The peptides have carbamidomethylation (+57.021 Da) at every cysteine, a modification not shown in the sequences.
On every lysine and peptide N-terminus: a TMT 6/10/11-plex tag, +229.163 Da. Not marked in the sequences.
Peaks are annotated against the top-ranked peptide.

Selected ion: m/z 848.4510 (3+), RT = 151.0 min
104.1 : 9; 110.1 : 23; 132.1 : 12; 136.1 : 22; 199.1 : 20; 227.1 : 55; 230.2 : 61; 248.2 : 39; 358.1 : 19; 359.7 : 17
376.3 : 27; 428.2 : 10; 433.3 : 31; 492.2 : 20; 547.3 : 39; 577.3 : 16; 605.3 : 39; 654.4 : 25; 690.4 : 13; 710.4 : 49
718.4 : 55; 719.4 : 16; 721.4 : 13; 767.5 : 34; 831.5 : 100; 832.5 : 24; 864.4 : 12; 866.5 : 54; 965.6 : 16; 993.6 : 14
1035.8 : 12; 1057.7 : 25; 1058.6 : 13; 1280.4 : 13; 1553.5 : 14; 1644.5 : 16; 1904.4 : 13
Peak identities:
  104.1 immonium M
  136.1 immonium Y
  359.7 b4(2+)
  376.3 y1
  433.3 y2
  492.2 b2
  547.3 y3
  577.3 a3
  605.3 b3
  690.4 a4
  710.4 y4
  718.4 b4
  719.4 b4 isotope
  831.5 b5
  832.5 b5 isotope
  866.5 y6
  965.6 y7
  1057.7 b7
  1058.6 b7 isotope
Top candidate: DM(+15.99)IILPEM(+15.99)VGSMVGVYNGK (likely, 65%) or DM(+15.99)IILPEMVGSM(+15.99)VGVYNGK (long shot, 30%)
Protein match: Small ribosomal subunit protein uS19 (Rps15, P62843) | Residues: 82-100 | Taxon: Mus musculus

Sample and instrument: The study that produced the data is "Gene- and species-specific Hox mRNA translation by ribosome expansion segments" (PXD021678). Organism: Mus musculus. The study asks how a stem-loop in the 5' UTR of mouse Hoxa9 mRNA recruits ribosomes through rRNA expansion segment ES9S. RNA-protein complexes were pulled down with 4xS1m-aptamer fusion RNAs (Hoxa9 elements P3 and P4 in C3H/10T1/2 cell lysate; Hoxa9 IRES180 and an unrelated viral IRES in E11.5 embryo lysate) against an aptamer-only control, and quantified by TMT 6plex. Experimental condition: strain: FVB; material: embryo lysate; time: embryonic day 11.5; extract: 4xS1m aptamer RNA pulldown, RNase A eluate. Peptides were produced with trypsin as the protease. Data were collected with HCD fragmentation on LTQ Orbitrap Elite. Expect fragment mass errors of up to 0.5 m/z.